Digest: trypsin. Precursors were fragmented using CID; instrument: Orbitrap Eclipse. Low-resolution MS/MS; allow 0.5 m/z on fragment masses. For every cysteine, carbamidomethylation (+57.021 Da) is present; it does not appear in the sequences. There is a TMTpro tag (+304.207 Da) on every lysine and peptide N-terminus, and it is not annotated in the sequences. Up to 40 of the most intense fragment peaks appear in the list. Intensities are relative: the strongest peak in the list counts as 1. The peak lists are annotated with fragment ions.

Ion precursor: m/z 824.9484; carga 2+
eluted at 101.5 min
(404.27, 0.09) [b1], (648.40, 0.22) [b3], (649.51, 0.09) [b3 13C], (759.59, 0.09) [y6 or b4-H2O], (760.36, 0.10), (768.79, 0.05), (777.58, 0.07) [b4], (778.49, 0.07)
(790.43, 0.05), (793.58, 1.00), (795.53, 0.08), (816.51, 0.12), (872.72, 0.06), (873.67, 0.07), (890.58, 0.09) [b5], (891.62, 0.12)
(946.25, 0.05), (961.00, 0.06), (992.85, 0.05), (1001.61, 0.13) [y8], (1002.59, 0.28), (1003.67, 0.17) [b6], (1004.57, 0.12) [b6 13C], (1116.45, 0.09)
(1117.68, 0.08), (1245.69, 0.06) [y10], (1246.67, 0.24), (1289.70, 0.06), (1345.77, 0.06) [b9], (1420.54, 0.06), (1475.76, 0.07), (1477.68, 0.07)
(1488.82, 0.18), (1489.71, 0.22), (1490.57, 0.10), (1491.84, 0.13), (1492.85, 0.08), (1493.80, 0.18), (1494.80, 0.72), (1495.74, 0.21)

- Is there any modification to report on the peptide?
  No, none to report.

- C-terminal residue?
  Arginine, written R.

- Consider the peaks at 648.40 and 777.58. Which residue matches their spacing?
  Subtraction gives 129.18, which matches the residue mass of glutamate (E) (129.04).

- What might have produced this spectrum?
  VEDEILWVGER 99%

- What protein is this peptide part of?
  Spectrin beta chain, non-erythrocytic 1 (Sptbn1, Q62261), residues 1494 to 1504.

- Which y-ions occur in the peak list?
  y8 and y10.

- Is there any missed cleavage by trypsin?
  It has none.